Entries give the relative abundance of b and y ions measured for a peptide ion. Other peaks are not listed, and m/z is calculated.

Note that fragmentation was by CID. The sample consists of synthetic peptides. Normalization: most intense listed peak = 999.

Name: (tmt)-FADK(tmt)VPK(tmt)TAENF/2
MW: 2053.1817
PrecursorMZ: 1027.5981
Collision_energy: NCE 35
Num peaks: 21
377.239 50 b1
448.276 40 b2
563.303 480 b3
737.473 290 b7²⁺
746.450 999 y9²⁺
787.997 150 b8²⁺
803.964 30 y10²⁺
823.516 240 b9²⁺
839.482 100 y11²⁺
888.037 779 b10²⁺
920.561 529 b4
938.514 30 y6
945.059 959 b11²⁺
1019.629 90 b5
1035.567 410 y7
1116.682 20 b6
1134.636 130 y8
1473.940 40 b7
1491.894 350 y9
1606.921 40 y10
1677.958 60 y11

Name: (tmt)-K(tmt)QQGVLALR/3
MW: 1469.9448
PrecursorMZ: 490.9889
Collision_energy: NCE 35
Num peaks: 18
175.119 130 y1
288.203 20 y2
294.218 50 b1²⁺
358.247 70 b2²⁺
359.240 30 y3
422.276 130 b3²⁺
442.769 10 y8²⁺
450.787 170 b4²⁺
472.324 80 y4
500.321 180 b5²⁺
556.863 340 b6²⁺
571.393 20 y5
587.428 30 b1
592.382 999 b7²⁺
628.414 100 y6
648.924 390 b8²⁺
756.473 40 y7
884.531 50 y8

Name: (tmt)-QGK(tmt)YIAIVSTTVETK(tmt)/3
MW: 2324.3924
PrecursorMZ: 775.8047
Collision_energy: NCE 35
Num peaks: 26
376.276 457 y1
477.323 314 y2
547.319 57 y8²⁺
560.350 685 b6²⁺
603.861 29 y9²⁺
606.366 485 y3
616.892 999 b7²⁺
666.426 999 b8²⁺
695.921 57 y11²⁺
705.434 457 y4
709.942 400 b9²⁺
760.466 285 b10²⁺
806.482 371 y5
810.990 342 b11²⁺
860.524 171 b12²⁺
907.530 228 y6
925.045 542 b13²⁺
935.571 29 b4
975.569 285 b14²⁺
984.593 57 y14²⁺
994.562 485 y7
1048.656 228 b5
1093.630 228 y8
1119.693 57 b6
1206.714 114 y9
1331.845 29 b8

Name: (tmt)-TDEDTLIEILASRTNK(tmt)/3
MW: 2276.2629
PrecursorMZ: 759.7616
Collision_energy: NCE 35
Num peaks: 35
331.218 75 b1
374.237 50 y4²⁺
376.276 75 y1
417.753 50 y5²⁺
446.245 350 b2
490.319 125 y2
509.814 175 y7²⁺
566.356 749 y8²⁺
575.287 175 b3
591.366 425 y3
630.877 200 y9²⁺
687.419 225 y10²⁺
690.314 524 b4
743.961 724 y11²⁺
747.467 524 y4
791.362 200 b5
794.485 999 y12²⁺
834.500 150 y5
843.959 225 b13²⁺
851.999 400 y13²⁺
894.483 75 b14²⁺
904.446 524 b6
905.537 300 y6
916.520 924 y14²⁺
951.505 275 b15²⁺
974.033 275 y15²⁺
1017.530 275 b7
1018.621 250 y7
1131.705 100 y8
1146.573 475 b8
1259.657 75 b9
1260.747 150 y9
1372.741 50 b10
1373.831 25 y10
1443.778 25 b11

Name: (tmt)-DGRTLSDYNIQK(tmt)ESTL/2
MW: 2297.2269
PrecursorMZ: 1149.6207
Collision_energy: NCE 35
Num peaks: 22
345.197 20 b1
558.320 10 b3
806.482 50 y5
859.484 20 b6
925.512 70 b12²⁺
934.541 50 y6
974.510 400 b7
977.526 999 y15²⁺
990.034 160 b13²⁺
1033.550 40 b14²⁺
1047.625 30 y7
1084.073 60 b15²⁺
1161.668 10 y8
1251.617 20 b9
1324.731 440 y9
1364.701 20 b10
1439.758 10 y10
1492.759 30 b11
1526.790 20 y11
1639.874 20 y12
1740.922 20 y13
1954.044 10 y15